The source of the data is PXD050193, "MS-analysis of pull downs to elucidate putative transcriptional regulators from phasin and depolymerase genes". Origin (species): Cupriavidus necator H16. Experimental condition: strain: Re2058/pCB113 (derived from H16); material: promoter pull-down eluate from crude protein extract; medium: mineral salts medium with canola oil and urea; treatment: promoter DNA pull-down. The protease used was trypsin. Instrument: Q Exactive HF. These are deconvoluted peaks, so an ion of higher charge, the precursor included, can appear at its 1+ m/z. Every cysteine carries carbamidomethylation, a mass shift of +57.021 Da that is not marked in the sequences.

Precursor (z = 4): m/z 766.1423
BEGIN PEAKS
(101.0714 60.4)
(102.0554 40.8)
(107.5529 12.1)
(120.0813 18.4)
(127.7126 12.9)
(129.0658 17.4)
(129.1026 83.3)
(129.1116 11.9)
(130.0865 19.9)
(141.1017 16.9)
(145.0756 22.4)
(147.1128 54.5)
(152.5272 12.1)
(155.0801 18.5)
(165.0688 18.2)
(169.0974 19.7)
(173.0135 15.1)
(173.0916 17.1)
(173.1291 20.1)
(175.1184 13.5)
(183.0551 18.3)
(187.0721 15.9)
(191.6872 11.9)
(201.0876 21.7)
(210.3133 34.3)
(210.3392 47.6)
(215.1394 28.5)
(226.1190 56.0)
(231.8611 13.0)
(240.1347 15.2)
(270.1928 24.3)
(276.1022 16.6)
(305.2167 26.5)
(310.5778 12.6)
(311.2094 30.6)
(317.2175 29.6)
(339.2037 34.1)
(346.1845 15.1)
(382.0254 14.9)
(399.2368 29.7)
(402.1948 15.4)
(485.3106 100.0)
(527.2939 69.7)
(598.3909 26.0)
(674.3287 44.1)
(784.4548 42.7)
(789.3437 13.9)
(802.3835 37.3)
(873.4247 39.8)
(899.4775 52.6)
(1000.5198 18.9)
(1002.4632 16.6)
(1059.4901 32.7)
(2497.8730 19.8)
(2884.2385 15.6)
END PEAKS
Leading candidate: RIEQM(ox)QAEGVTFRPGVM(ox)VTDGELPAGIK
Match confidence: 99%
Formula: C131H217N37O43S2 | Precursor error: +0.9 ppm | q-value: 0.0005 | Species: Cupriavidus necator | Stretches of unproven order: R1-I2, V10-V18, G21-E22, P24-A25, G26-I27
Peak assignments: imm(Q) 101.07 | imm(E) 102.06 | imm(F) 120.08 | internal AG 129.07 | y_1-H2O 129.10 | a_1 129.11 | y_1-NH3 130.09 | internal PA-CO 141.10 | y_1 147.11 | internal PG 155.08 | internal PA 169.10 | internal AE-CO 173.09 | internal EG 187.07 | internal AE 201.09 | internal PAG 226.12 | b_2 270.19 | internal QM(ox) 276.10 | y_3 317.22 | internal LPAG 339.20 | b_3 399.24 | y_5 485.31 | b_4 527.29 | y_6 598.39 | b_5 674.33 | y_8 784.45 | b_6 802.38 | b_7 873.42 | y_9 899.48 | y_10 1000.52 | b_8 1002.46 | b_9 1059.49